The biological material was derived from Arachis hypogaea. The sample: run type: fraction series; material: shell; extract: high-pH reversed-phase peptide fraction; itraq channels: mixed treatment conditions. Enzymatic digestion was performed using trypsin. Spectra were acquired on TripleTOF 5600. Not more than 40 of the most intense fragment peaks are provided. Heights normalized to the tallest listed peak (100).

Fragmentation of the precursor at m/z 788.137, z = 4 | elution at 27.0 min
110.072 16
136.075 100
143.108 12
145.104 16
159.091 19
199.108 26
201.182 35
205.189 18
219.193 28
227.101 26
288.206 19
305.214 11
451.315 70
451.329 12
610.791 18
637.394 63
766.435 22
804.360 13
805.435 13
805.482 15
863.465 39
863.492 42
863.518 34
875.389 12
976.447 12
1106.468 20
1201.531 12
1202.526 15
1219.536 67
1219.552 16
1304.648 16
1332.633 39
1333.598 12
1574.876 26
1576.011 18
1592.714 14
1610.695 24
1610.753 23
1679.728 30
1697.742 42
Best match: IGGTNHSHATQDLYDSIAAGNYPEWK(+304.21) (probable)
Theoretical neutral mass: 3148.5157 Da; Intensity explained: 57%; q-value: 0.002; Source protein: Catalase (Ahy_A08g037744, A0A445BRP0); Protein positions: 243-268; Taxon: Arachis hypogaea; Observed mass: 3148.519 Da; Residues whose order the peaks leave open: I1-H8, Q11-D12, Y14-D15, I17-Y22
Fragment matches:
| m/z | ion |
|---|---|
| 110.07 | immonium H |
| 136.08 | immonium Y |
| 159.09 | immonium W |
| 199.11 | internal PE-CO |
| 227.10 | internal PE |
| 451.32 | y1 |
| 637.39 | y2 |
| 766.44 | y3 |
| 804.36 | b8 |
| 863.49 | y4 |
| 875.39 | b9 |
| 976.45 | b10 |
| 1201.53 | b12-H2O |
| 1202.53 | b12-NH3 |
| 1219.55 | b12 |
| 1332.63 | b13 |
| 1592.71 | b15-H2O |
| 1610.70 | b15 |
| 1679.73 | b16-H2O |
| 1697.74 | b16 |